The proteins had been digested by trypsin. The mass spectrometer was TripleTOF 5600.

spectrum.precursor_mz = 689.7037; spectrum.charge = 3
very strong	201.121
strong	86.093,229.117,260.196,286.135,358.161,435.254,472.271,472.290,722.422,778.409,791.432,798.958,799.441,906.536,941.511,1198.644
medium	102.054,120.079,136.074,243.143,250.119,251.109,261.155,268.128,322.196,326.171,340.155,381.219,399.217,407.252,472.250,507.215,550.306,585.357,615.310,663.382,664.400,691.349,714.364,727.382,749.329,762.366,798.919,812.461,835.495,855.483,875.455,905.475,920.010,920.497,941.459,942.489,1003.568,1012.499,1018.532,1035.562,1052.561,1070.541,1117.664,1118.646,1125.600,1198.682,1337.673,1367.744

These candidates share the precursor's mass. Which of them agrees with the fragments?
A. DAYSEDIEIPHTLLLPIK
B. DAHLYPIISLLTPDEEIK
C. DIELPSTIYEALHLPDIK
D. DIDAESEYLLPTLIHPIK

DIELPSTIYEALHLPDIK, listed as C. How many b and y ions does each candidate match? 1 for A, 1 for B, 11 for C and 3 for D.

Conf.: very high
Peaks accounted for: 102.054 (immonium E), 136.074 (immonium Y), 201.121 (a2), 229.117 (b2), 260.196 (y2), 326.171 (internal LPD), 340.155 (b3-18), 358.161 (b3), 472.271 (y4), 585.357 (y5), 722.422 (y6), 835.495 (y7), 855.483 (y15(2+)), 906.536 (y8), 920.010 (y16(2+)), 1198.644 (y10)